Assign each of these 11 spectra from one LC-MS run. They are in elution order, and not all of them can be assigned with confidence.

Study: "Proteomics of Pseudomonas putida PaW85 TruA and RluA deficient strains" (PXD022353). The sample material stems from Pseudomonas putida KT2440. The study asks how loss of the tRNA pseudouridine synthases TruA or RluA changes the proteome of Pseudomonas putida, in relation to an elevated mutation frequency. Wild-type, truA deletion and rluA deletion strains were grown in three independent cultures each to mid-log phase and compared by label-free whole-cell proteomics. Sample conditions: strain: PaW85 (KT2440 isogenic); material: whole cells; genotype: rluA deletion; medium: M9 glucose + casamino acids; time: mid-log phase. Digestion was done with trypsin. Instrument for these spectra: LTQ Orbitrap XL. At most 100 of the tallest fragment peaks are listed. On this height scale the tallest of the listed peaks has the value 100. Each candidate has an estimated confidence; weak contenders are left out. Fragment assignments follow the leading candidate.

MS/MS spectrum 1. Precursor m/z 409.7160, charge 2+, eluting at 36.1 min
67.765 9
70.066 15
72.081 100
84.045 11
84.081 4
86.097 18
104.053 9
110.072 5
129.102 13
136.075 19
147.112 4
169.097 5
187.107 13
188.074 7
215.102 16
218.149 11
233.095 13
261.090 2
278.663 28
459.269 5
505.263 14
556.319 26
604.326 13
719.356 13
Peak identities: [(72.08, "immonium V"), (84.05, "immonium E-H2O"), (84.08, "immonium K-NH3"), (129.10, "y1-H2O"), (147.11, "y1"), (187.11, "a2"), (215.10, "b2"), (218.15, "y2"), (505.26, "y5"), (604.33, "y6"), (719.36, "y7")]
Hits:
#1 VDVSAEAK, probability 0.95
Modified residues: none; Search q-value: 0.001; From protein: DNA-binding response regulator (PP_1635, Q88MD8); Residues: 137-144; Observed mass: 817.417 Da

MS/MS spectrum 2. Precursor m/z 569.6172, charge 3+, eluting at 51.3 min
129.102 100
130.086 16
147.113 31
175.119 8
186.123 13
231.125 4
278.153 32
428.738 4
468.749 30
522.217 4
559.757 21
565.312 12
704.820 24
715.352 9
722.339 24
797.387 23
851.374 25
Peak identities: [(129.10, "y1-H2O"), (130.09, "y1-NH3"), (147.11, "y1"), (186.12, "internal GK"), (278.15, "y2"), (428.74, "b7^2"), (522.22, "y4"), (565.31, "b5"), (704.82, "y11^2"), (715.35, "b12^2"), (722.34, "y6"), (797.39, "y13^2"), (851.37, "y7")]
Hits:
#1 LGKHEYKESIDEMK, probability 0.99
Modified residues: none; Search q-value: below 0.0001; From protein: Bacterioferritin (bfr-II, Q88NX1); Residues: 40-53; Observed mass: 1705.830 Da

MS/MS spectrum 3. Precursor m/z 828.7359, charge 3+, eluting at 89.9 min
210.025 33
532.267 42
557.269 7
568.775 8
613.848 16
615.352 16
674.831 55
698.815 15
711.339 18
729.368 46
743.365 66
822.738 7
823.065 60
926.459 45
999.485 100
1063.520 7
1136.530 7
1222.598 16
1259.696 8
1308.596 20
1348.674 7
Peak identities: [(532.27, "b11^2"), (557.27, "b5"), (568.78, "y11^2"), (615.35, "y6"), (674.83, "b14^2"), (711.34, "y14^2"), (743.37, "b15^2"), (822.74, "prec-H2O^3"), (823.07, "prec-NH3^3"), (926.46, "b10"), (999.49, "y10"), (1063.52, "b11"), (1136.53, "y11"), (1308.60, "y13"), (1348.67, "b14")]
Hits:
#1 RGEVDAGAAVHIGDHPGDDIAGAQR, probability 0.90
Modified residues: none; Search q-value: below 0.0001; From protein: (S)-2-haloacid dehalogenase (had, Q88CF0); Residues: 168-192; Observed mass: 2483.186 Da

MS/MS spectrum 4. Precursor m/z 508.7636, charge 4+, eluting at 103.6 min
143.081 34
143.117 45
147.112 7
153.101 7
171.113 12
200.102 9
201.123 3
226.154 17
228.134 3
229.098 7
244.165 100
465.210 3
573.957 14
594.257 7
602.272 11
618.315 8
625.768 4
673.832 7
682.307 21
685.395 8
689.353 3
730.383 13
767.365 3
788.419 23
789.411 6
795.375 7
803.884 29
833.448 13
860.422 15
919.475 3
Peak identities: [(143.08, "b2"), (143.12, "internal GL-CO"), (147.11, "y1"), (171.11, "internal GL"), (200.10, "b3"), (226.15, "y2-H2O"), (228.13, "internal LN"), (244.17, "y2"), (573.96, "y16^3"), (618.32, "y12^2"), (673.83, "y13-NH3^2"), (795.38, "y15-NH3^2"), (803.88, "y15^2"), (833.45, "y8"), (860.42, "y16^2")]
Hits:
#1 AAGLLNEQHAGHSFGANIPK, probability 0.90
Modified residues: none; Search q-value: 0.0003; From protein: Phosphomethylpyrimidine synthase (thiC, Q88DA5); Residues: 170-189; Observed mass: 2031.025 Da

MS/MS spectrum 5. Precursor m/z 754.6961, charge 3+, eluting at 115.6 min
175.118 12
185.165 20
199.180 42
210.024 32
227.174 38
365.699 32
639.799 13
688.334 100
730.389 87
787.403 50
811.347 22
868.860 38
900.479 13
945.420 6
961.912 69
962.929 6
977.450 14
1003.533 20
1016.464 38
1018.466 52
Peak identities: [(175.12, "y1"), (199.18, "a2"), (227.17, "b2"), (639.80, "y11^2"), (811.35, "y14^2"), (868.86, "y15^2"), (961.91, "y17^2"), (1018.47, "y18^2")]
Hits:
#1 LLISVDNNDSNFQDNRGNAR, probability 0.90
Modified residues: none; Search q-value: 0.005; From protein: Uncharacterized protein (PP_4115, Q88FI1); Residues: 105-124; Observed mass: 2261.066 Da

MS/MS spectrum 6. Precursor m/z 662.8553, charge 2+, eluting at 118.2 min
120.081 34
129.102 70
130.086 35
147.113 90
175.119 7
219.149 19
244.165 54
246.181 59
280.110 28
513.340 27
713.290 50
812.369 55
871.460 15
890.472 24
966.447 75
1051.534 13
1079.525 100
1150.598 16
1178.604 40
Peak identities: [(129.10, "y1-H2O"), (130.09, "y1-NH3"), (147.11, "y1"), (246.18, "y2"), (513.34, "y5"), (812.37, "b8"), (966.45, "b10"), (1051.53, "a11"), (1079.53, "b11"), (1150.60, "a12"), (1178.60, "b12")]
Hits:
#1 [Gln->pyro-Glu]-QAAMRGDVPGLVK, probability 0.90
Modified residues: cyclisation to pyroglutamate on the N-terminus; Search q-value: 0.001; From protein: Small ribosomal subunit protein uS14 (rpsN, Q88QM2); Residues: 86-98; Observed mass: 1323.696 Da

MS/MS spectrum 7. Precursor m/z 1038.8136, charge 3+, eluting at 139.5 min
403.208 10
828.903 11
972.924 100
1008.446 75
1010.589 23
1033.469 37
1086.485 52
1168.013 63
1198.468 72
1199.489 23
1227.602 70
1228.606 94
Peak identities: [(403.21, "y3"), (972.92, "y16^2"), (1008.45, "y17^2"), (1086.49, "y19^2"), (1168.01, "y20^2"), (1198.47, "y10")]
Hits:
#1 [Gln->pyro-Glu]-QKANQNLYGVAPYQETKGEEYMGEPMR, probability 0.60
Observed mass: 3113.419 Da

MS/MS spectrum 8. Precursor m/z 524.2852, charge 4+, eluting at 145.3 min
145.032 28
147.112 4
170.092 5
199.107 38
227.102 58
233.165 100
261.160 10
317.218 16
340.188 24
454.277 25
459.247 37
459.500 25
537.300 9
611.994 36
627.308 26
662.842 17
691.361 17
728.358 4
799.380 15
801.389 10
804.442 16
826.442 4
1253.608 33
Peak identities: [(147.11, "y1"), (199.11, "internal PE-CO"), (227.10, "internal PE"), (233.17, "a2"), (261.16, "b2"), (317.22, "y3"), (340.19, "internal LPE"), (454.28, "y4"), (459.25, "y17^4"), (459.50, "y17^4 iso1"), (611.99, "y17^3"), (627.31, "y12^2"), (691.36, "y13^2"), (804.44, "y15^2"), (826.44, "y8"), (1253.61, "y12")]
Hits:
#1 FLPELLKPSDQSDAVHGLK, probability 0.90
Modified residues: none; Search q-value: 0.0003; From protein: Glycosyl transferase WbpY (wbpY, Q88LX6); Residues: 45-63; Observed mass: 2093.112 Da

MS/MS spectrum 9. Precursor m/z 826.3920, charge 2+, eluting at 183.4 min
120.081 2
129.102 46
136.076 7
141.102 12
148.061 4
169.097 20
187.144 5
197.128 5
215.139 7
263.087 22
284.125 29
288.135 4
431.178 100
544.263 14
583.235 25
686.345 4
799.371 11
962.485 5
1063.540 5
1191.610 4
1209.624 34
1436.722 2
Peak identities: [(136.08, "immonium Y"), (141.10, "internal PA-CO"), (148.06, "y1"), (169.10, "internal PA"), (187.14, "internal LT-CO"), (197.13, "internal LT-H2O"), (215.14, "internal LT"), (263.09, "y2"), (284.13, "internal PAD"), (288.14, "internal TW"), (431.18, "y4"), (544.26, "y5")]
Hits:
#1 VLTETWSYQLPADE, probability 0.90
Modified residues: none; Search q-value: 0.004; From protein: Glucans biosynthesis protein G (opgG, Q88D03); Residues: 546-559; Observed mass: 1650.769 Da

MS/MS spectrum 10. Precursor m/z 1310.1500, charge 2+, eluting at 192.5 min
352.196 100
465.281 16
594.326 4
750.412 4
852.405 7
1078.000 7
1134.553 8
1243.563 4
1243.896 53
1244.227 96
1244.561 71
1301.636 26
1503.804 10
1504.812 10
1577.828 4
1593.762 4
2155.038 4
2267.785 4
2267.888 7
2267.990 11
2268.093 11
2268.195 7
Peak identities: [(352.20, "y3"), (465.28, "y4"), (594.33, "y5"), (750.41, "y7"), (852.41, "b7"), (1078.00, "b18^2"), (1134.55, "b19^2"), (1301.64, "prec-NH3^2"), (1593.76, "b13"), (2155.04, "b18"), (2268.09, "b19")]
Hits:
#1 AIQC[Carbamidomethyl]HNKQELEELFEGVELPVH, probability 0.90
Modified residues: carbamidomethylation on C4; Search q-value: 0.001; From protein: Transcriptional dual regulator / CysB-O-acetyl-L-serine (cysB, Q88KG3); Residues: 303-324; Observed mass: 2618.285 Da

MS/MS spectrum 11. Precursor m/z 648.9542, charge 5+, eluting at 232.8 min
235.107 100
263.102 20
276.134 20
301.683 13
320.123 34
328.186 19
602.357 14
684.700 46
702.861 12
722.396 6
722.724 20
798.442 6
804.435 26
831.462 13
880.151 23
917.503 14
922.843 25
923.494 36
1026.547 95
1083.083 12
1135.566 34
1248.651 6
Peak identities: [(235.11, "internal DF-CO"), (263.10, "internal DF"), (276.13, "internal FGA"), (301.68, "y5^2"), (320.12, "internal DFG"), (328.19, "b3"), (602.36, "y5"), (684.70, "y19^3"), (722.40, "y20^3"), (804.44, "y7"), (880.15, "y24^3"), (917.50, "y8"), (922.84, "y26^3"), (1026.55, "y19^2"), (1083.08, "y20^2"), (1135.57, "y10"), (1248.65, "y11")]
Hits:
#1 IVDFGAFVNILPGKDGLVHISMLSDARVEK, probability 0.90
Modified residues: none; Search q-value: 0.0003; From protein: Polyribonucleotide nucleotidyltransferase (pnp, Q88DW0); Residues: 633-662; Observed mass: 3239.735 Da